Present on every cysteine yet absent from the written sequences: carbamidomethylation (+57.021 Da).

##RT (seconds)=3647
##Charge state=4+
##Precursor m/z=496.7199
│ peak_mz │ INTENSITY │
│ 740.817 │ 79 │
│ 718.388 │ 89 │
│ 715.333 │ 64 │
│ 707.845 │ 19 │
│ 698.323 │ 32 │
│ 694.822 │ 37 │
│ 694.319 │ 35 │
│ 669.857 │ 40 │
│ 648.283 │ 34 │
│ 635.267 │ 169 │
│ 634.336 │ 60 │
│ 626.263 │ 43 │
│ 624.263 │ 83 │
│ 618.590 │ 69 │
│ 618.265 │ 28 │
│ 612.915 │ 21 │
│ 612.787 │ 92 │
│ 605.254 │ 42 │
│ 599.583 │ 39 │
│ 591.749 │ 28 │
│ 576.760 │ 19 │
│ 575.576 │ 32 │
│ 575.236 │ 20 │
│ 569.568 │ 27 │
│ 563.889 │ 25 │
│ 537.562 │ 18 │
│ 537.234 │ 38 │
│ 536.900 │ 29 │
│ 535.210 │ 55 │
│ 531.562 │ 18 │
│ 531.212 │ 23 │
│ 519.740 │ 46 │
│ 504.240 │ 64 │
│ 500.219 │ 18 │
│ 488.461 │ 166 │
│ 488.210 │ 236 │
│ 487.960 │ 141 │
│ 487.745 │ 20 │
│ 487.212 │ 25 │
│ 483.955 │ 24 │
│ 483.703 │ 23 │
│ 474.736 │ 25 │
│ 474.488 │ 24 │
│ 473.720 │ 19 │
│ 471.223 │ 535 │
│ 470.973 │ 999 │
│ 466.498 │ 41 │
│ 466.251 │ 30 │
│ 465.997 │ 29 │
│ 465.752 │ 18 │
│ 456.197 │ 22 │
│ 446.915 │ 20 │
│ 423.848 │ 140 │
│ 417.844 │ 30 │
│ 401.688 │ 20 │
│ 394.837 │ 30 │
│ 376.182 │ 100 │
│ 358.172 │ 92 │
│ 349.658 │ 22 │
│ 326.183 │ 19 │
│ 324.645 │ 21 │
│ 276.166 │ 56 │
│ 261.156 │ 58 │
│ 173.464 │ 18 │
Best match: LGCHSFDDHLSPNQDGGK
ID confidence: 99%
Modifications: only the fixed ones
Chemical formula: C82H122N26O30S
Calculated mass: 1982.8541 Da
Error: -1.8 ppm
Intensity explained: 28%
Bonds covered: 9 of 17
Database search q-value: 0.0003
Taxon: Mus musculus
Residues whose order the peaks leave open: C3-H9, G16-K18
Annotation: b11^2 at 635.267, b11^3 at 423.848, y4 at 376.182, y7^2 at 358.172, y17^3 at 624.263, b13^2 at 740.817, y7 at 715.333, y5 at 504.240, y3 at 261.156, b9^2 at 535.210, b11-H2O^2 at 626.263, y16^3 at 605.254, b14^3 iso1 at 537.234, b15^3 iso1 at 575.576, b10^3 at 394.837, b14^3 at 536.900, b10^2 at 591.749, y5-NH3 at 487.212, b12^3 at 456.197, y7-NH3^2 at 349.658, b15^3 at 575.236, y8^2 at 401.688

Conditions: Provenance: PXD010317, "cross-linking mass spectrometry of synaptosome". Sample: Mus musculus. Sample conditions: run type: fraction series; strain: C57BL/6; material: hippocampus; extract: synaptosome fraction; treatment: DSSO cross-linking; fraction: SCX fraction 19. Proteolysis: trypsin. Instrument: LTQ Orbitrap Elite (fragmentation by CID).